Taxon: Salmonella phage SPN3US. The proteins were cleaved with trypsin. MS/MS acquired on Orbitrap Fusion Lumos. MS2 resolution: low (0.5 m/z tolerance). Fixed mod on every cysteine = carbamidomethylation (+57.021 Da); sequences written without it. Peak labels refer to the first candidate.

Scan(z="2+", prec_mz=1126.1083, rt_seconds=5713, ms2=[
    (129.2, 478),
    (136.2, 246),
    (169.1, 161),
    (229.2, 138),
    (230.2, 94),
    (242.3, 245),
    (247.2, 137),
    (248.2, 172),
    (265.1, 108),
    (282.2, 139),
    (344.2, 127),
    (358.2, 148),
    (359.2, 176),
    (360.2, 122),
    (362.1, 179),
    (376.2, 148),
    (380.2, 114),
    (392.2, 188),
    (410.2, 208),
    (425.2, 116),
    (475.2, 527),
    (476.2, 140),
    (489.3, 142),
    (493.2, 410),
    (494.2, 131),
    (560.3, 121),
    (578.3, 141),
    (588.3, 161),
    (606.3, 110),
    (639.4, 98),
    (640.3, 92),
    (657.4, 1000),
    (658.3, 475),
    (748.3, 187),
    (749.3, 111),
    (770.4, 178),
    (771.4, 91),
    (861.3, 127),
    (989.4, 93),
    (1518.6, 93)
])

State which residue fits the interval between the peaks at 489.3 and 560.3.
Gap 71.0: alanine (A), residue mass 71.0.

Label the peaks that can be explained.
129.2 = y1-H2O | 136.2 = Y immonium | 229.2 = b2 | 248.2 = y2 | 358.2 = y3-H2O | 359.2 = y3-NH3 | 376.2 = y3 | 392.2 = b3 | 475.2 = b4-H2O | 476.2 = b4-H2O M+1 | 489.3 = y4 | 493.2 = b4 | 494.2 = b4 M+1 | 560.3 = y5 | 578.3 = a5 | 588.3 = b5-H2O | 606.3 = b5 | 639.4 = y6-H2O | 657.4 = y6 | 658.3 = y6 M+1 | 770.4 = y7 | 771.4 = y7 M+1

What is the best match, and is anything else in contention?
{"LDYTLKPMDFSGIIPALQTK": "99%"}

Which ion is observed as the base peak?
Ion: y6. m/z: 657.4. Corresponds to the last 6 residues (PALQTK), charge 1+.

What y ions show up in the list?
y2, y3, y4, y5, y6 and y7.

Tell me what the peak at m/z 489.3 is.
Peak m/z 489.3 -> y4: the last 4 residues (LQTK), charge 1+.

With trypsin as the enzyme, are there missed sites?
No, none.